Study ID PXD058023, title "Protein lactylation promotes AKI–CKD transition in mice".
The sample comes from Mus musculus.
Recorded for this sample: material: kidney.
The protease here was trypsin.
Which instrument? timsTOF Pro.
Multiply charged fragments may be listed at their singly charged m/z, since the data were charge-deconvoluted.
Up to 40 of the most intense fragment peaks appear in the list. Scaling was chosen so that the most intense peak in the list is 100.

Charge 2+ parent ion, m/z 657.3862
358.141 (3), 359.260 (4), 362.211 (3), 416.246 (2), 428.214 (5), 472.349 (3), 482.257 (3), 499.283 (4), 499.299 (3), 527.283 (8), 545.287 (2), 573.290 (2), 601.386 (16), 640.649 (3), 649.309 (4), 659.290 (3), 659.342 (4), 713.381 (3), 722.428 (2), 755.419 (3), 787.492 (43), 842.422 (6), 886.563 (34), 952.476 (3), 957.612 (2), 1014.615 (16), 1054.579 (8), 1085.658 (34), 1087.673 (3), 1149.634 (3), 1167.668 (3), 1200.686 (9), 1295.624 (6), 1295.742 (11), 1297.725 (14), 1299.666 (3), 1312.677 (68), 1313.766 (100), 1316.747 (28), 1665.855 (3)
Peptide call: LDAQVK(+58.01)ELVLK - 75%
Measured neutral mass: 1312.758 Da
Matched peaks:
p	1313.766
y6	787.492
y7	886.563
y9	1085.658
y8	1014.615
y5	601.386
y10	1200.686
b9	1054.579
b5	527.283
b7	842.422
b4	428.214
y3	359.260
b10	1167.668
y8-NH3²⁺	499.299
y4	472.349
b6	713.381